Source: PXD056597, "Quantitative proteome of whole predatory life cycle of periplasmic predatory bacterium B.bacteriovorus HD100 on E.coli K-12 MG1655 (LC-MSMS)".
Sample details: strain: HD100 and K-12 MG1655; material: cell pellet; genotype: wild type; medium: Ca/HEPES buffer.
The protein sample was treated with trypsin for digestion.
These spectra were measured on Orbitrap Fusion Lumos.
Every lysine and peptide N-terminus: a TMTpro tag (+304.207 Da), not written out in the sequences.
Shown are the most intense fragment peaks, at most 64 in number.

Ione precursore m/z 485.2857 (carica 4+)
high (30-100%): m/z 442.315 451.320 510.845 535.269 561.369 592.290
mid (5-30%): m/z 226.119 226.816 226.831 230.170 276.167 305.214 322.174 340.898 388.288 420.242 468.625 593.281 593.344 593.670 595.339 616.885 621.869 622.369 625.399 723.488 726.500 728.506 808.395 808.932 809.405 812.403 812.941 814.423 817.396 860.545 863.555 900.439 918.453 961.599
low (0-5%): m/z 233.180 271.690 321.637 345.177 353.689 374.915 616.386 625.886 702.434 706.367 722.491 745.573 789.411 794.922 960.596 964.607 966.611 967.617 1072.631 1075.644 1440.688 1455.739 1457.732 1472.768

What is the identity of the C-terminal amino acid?
K, that is, lysine.

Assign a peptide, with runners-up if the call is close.
DDGPQTHKK
Assignment confidence: 99%
Lower-ranked matches: none

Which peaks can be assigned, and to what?
b3 at 592.290, b2 at 535.269, y3++ at 510.845, y2++ at 442.315, y1 at 451.320, y4++ at 561.369, y5-NH3++ at 616.885, intact tag at 305.214, b1 at 420.242, y3+++ at 340.898, b5 at 817.396, y7+++ at 468.625, y5++ at 625.399, b6 at 918.453, b6-H2O at 900.439, int PQ at 226.119, y5-H2O++ at 616.386, a5 at 789.411, y7++ at 702.434

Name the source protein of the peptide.
Phospho-N-acetylmuramoyl-pentapeptide-transferase (mraY, Q6MIF7), residues 59 to 67.